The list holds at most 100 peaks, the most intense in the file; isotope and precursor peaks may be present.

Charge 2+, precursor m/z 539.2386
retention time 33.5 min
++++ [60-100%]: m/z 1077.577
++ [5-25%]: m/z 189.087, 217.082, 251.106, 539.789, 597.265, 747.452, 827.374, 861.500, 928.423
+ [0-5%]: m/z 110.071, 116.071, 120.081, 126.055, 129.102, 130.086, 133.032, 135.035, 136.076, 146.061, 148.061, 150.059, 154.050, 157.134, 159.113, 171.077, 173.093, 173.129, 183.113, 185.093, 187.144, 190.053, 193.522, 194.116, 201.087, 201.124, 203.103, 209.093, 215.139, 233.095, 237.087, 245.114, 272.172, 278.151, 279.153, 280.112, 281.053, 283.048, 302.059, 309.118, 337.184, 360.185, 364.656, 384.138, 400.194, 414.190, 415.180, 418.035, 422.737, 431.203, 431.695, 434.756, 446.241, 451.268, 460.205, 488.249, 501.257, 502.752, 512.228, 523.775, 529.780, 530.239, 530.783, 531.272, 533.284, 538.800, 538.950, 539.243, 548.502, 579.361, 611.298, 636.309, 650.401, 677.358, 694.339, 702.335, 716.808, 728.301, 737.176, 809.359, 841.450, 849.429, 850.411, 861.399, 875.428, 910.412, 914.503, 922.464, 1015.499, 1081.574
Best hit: SEKDHMVTM
Confidence: almost certain
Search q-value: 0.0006
Peak identities:
b7: 827.374
y2: 251.106
b8: 928.423
b5: 597.265
a2: 189.087
b2: 217.082
b6: 728.301
b8-18: 910.412
parent(2+): 539.243
y1: 150.059
b6(2+): 364.656
b7(2+): 414.190
y7: 861.399
imm(H): 110.071
int(KDHM): 512.228
b4: 460.205
b7-18: 809.359
y2-18: 233.095
parent-18(2+): 530.239
y7(2+): 431.203

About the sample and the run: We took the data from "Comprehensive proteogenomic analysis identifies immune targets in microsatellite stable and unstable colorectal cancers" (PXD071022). The biological source of the sample is Homo sapiens. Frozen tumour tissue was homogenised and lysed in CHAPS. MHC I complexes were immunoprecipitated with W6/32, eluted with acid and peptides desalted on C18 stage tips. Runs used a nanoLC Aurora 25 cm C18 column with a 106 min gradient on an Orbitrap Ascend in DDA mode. The sample: material: primary tumor tissue (colon); clinical group: colorectal adenocarcinoma; extract: HLA class I peptides (W6/32 immunoprecipitation). Digestion enzyme: none used. MS/MS acquired on Orbitrap Ascend.